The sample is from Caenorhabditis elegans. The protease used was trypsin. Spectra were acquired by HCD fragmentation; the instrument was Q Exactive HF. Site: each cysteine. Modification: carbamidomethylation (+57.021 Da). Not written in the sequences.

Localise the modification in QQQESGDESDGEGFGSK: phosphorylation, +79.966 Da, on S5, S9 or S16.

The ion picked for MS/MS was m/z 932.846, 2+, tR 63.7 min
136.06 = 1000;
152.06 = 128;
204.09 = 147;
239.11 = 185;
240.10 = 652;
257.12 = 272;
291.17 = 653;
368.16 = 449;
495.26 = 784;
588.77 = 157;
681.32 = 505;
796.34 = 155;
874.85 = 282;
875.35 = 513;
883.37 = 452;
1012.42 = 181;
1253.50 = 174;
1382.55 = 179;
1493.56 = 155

Ion(s) y9 at 883.37 and y10 at 1012.42: match for S5, no match for S9. Modification at S5 explains y3 at 291.17, y5 at 495.26 and y7 at 681.32; modification at S16 does not. The modification is assigned to S5: QQQES[Phospho]GDESDGEGFGSK.

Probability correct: 99%
Fragment matches: 495.26 (y5), 291.17 (y3), 240.10 (b2-NH3), 681.32 (y7), 883.37 (y9), 368.16 (b3-NH3), 257.12 (b2), 239.11 (b2-H2O), 1012.42 (y10), 1382.55 (y14-H3PO4), 1253.50 (y13-H3PO4), 796.34 (y8)